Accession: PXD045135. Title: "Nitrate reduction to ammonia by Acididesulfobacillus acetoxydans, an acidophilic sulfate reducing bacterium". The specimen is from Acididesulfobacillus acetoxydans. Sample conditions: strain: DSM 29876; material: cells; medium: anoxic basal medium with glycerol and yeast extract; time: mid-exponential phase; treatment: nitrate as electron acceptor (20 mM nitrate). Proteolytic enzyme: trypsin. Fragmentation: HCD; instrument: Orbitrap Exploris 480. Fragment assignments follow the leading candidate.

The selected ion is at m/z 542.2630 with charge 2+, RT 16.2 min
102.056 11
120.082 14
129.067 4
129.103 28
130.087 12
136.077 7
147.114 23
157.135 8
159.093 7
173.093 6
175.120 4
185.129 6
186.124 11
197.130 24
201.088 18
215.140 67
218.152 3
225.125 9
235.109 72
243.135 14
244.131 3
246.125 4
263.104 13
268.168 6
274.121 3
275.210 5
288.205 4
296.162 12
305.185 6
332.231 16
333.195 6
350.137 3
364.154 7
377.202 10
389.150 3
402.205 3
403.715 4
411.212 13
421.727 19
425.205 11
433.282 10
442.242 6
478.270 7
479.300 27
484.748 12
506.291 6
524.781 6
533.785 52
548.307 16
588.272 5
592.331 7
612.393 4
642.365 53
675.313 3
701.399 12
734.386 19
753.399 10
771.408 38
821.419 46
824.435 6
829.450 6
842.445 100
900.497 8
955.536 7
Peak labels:
m/z 147.114: y1 +K
m/z 218.152: y2 +A
m/z 305.185: y3 +S
m/z 433.282: y4 +K
m/z 548.307: y5 +D
m/z 734.386: y6 +W
m/z 821.419: y7 +S
m/z 411.212: y7^2
m/z 484.748: y8^2 +F
m/z 263.104: b2 +DF
m/z 350.137: b3 +S
m/z 129.103: y1-18
m/z 130.087: y1-17
m/z 402.205: y7-18^2
m/z 235.109: a2
m/z 389.150: internal SWD
m/z 120.082: imm(F)
m/z 159.093: imm(W)
Likeliest peptide: DFSWDKSAK - very high
Chemical formula: C49H70N12O16
Error: +7.5 ppm
Share of listed intensity explained: 32%
Bonds covered: 8 of 8
Protein match: Glycogen synthase (glgA, A0A8S0X0U8)
Position in protein: 458-466
Protein's organism: Acididesulfobacillus acetoxydans
Precursor neutral mass: 1082.511 Da
Residues the ladder does not order: none
Likely co-fragmented peptide: ELAEYFGKK (2+, m/z 542.79): b2 243.135, y2 275.210, y3 332.231, y4 479.300, y5 642.365, y6 771.408, y7 842.445, y8 955.536